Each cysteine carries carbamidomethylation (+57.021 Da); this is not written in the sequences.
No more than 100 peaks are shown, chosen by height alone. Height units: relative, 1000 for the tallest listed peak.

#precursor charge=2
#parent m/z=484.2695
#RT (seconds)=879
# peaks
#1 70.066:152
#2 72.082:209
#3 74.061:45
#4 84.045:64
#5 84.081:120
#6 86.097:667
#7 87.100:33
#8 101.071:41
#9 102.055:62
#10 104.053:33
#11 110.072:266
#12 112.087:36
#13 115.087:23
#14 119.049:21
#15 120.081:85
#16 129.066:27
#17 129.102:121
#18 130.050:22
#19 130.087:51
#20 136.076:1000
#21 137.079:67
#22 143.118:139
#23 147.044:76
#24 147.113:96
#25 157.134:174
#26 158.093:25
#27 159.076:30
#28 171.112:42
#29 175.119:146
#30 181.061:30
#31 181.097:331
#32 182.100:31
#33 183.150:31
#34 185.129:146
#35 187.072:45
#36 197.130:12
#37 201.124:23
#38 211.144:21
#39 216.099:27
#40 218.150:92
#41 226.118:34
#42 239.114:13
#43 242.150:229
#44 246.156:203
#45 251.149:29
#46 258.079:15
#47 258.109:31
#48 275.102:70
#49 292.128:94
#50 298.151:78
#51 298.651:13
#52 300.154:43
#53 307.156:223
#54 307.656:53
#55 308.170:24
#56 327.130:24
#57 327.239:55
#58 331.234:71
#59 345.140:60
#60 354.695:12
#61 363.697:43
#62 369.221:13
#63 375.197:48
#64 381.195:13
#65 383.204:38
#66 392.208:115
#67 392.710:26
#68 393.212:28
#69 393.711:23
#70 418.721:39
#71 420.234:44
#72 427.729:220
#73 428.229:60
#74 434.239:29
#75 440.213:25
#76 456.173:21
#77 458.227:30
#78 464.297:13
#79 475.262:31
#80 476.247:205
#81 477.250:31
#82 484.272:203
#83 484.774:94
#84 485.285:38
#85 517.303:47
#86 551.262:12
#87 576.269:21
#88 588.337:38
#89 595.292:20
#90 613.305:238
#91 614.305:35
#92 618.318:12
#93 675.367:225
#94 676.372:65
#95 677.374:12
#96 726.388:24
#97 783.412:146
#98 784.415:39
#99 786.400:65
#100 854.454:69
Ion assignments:
ion	m/z
immonium T	74.061
immonium E-H2O	84.045
immonium L/I	86.097
immonium L/I isotope	87.100
int AG-CO	101.071
immonium E	102.055
immonium H	110.072
immonium R-NH3	112.087
int AG	129.066
int GL-CO	143.118
a2	157.134
y1-NH3	158.093
int GL	171.112
y1	175.119
b2	185.129
int HT	239.114
b3	242.150
y2	246.156
int LH	251.149
y5-H2O++	298.151
y5-H2O++ isotope	298.651
y5++	307.156
y5++ isotope	307.656
int GLH	308.170
y6-H2O++	354.695
y6++	363.697
y3	375.197
y7-H2O++	383.204
y7++	392.208
y7++ isotope	392.710
y8-H2O++	418.721
y8++	427.729
y8++ isotope	428.229
parent-H2O++	475.262
y4	476.247
y4 isotope	477.250
parent++	484.272
parent++ isotope	484.774
y5-H2O	595.292
y5	613.305
y5 isotope	614.305
y6	726.388
y7	783.412
y7 isotope	784.415
y8	854.454
Best hit: LAGLHTEAR, secure
PTMs: none
Chemical formula: C41H70N14O13
Calculated mass: 966.5247 Da
Error: -0.2 ppm
Matched intensity: 53%
Bond coverage: 8 of 8
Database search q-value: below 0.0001
Taxon: Myxococcus xanthus
Order taken from the database: none

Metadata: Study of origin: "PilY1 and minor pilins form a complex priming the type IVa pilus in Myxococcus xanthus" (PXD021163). The material is from Myxococcus xanthus DK 1622. Sample details: strain: DK1622 derivative. Proteins were subjected to digestion with trypsin. MS used: Q Exactive.